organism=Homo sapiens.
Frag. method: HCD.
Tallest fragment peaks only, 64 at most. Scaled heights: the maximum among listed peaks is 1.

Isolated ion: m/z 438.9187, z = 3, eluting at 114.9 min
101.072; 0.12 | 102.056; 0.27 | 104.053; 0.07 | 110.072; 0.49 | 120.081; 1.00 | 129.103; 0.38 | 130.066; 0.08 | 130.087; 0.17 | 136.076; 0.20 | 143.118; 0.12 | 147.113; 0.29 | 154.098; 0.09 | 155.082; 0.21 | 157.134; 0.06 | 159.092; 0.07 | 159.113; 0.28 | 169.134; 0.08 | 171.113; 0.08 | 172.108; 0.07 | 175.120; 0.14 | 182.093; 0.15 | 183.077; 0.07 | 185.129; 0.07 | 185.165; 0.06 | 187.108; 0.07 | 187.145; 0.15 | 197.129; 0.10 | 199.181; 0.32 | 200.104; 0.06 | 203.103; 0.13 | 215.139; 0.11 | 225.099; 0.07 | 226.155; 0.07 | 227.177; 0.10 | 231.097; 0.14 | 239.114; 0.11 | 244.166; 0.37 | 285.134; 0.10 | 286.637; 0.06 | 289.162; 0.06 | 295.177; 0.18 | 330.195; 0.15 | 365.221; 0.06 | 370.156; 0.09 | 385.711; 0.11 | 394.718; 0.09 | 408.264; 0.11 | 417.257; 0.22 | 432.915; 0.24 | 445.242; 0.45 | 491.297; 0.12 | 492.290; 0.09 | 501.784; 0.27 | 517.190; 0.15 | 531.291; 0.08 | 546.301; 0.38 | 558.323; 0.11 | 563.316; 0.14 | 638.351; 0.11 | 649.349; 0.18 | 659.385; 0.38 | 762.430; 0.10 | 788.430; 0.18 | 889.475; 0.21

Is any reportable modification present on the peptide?
Nope.

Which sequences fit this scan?
QALLTELENRK (99%)

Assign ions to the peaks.
* 147.113 = y1 +K
* 417.257 = y3 +NR
* 546.301 = y4 +E
* 659.385 = y5 +L
* 330.195 = y5 2+
* 788.430 = y6 +E
* 394.718 = y6 2+
* 889.475 = y7 +T
* 445.242 = y7 2+
* 501.784 = y8 2+ +L
* 558.323 = y9 2+ +L
* 200.104 = b2 +QA
* 129.103 = y1-H2O
* 130.087 = y1-NH3
* 385.711 = y6-H2O 2+
* 182.093 = b2-H2O
* 183.077 = b2-NH3
* 295.177 = b3-H2O
* 408.264 = b4-H2O
* 638.351 = b6-H2O
* 101.072 = a1
* 172.108 = a2
* 432.915 = parent-H2O 3+
* 102.056 = immonium E

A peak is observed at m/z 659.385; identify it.
m/z 659.385 is assigned as y5, that is, the last 5 residues (LENRK), charge 1+.

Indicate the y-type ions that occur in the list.
y1, y3, y4, y5, y6, y7, y8 and y9.